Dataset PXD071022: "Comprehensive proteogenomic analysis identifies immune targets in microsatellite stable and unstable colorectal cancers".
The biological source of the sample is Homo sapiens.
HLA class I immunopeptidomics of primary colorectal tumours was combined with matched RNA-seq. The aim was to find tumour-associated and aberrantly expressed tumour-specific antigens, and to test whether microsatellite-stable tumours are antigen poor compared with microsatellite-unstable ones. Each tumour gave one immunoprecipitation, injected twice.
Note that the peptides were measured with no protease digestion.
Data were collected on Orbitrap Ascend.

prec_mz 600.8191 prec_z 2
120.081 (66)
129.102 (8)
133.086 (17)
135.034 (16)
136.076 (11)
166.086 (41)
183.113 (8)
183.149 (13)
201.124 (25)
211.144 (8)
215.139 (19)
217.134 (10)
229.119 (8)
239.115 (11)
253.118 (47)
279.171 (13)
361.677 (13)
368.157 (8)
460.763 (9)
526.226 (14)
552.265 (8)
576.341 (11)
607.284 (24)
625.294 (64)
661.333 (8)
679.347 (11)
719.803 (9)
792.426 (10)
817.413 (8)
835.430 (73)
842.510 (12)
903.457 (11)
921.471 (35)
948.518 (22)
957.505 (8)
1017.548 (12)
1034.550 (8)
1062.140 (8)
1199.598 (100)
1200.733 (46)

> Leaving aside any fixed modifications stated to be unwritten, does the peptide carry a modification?
Negative.

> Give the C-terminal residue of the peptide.
F, phenylalanine.

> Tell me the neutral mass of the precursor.
1199.624 Da. Working: subtract the proton mass 1.00728 from the m/z, then multiply by 2.

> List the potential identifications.
THEGTVPLLSF
How sure: 99%

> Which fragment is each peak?
120.081 → F immonium
166.086 → y1
183.113 → int TV-H2O
183.149 → int PL-CO
201.124 → int TV
211.144 → int PL
239.115 → b2
253.118 → y2
361.677 → b7^2
368.157 → b3
526.226 → b5
576.341 → y5
607.284 → b6-H2O
625.294 → b6
817.413 → b8-H2O
835.430 → b8
948.518 → b9

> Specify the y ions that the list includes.
y1, y2 and y5.

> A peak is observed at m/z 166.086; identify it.
The ion observed at m/z 166.086 is y1. It represents the last residue (F), charge 1+.